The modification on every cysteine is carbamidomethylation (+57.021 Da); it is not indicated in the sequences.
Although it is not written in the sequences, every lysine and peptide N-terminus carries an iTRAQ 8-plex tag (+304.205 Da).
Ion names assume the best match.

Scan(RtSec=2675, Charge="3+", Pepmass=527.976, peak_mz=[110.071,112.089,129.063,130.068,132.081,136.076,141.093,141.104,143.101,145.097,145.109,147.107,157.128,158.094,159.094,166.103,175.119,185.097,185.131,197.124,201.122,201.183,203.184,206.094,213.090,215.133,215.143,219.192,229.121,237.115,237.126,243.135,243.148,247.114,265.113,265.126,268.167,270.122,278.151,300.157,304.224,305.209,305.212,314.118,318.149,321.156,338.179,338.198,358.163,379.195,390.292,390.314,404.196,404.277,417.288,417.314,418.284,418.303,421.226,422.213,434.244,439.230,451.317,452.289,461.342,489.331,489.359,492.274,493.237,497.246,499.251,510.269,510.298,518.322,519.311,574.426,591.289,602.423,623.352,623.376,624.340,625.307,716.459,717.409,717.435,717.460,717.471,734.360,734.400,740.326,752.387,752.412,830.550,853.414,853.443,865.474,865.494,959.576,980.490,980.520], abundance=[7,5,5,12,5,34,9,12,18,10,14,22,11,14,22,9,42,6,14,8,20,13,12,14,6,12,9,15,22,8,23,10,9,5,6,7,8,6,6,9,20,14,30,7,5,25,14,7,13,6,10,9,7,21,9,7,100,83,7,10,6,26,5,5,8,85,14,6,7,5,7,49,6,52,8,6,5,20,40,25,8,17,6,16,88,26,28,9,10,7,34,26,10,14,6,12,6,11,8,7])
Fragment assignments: 136.076 is Y immonium, 158.094 is y(1)-NH3, 175.119 is y(1), 300.157 is int ALD, 305.212 is tag ion, 321.156 is y(2)-NH3, 338.179 is y(2), 358.163 is int DLE, 418.303 is b(1), 421.226 is y(3)-H2O, 439.230 is y(3), 461.342 is a(2), 489.331 is b(2), 493.237 is y(4)-NH3, 510.269 is y(4), 574.426 is a(3), 602.423 is b(3), 623.352 is y(5), 717.435 is b(4), 752.387 is y(6), 865.474 is y(7), 959.576 is b(6), 980.490 is y(8)
Peptide: LALDLEIATYR (40%); or LALDIEIATYR (40%); or IALDIEIATYR (20%)
Measured neutral mass: 1580.906 Da

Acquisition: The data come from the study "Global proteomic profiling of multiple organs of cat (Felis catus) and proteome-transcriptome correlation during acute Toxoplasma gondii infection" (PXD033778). This one is from Felis catus. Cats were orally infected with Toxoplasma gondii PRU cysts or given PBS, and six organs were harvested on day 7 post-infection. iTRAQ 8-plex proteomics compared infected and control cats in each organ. Recorded for this sample: time: 7 days post-infection. Protease for the digest: trypsin. The peptides were measured on TripleTOF 5600.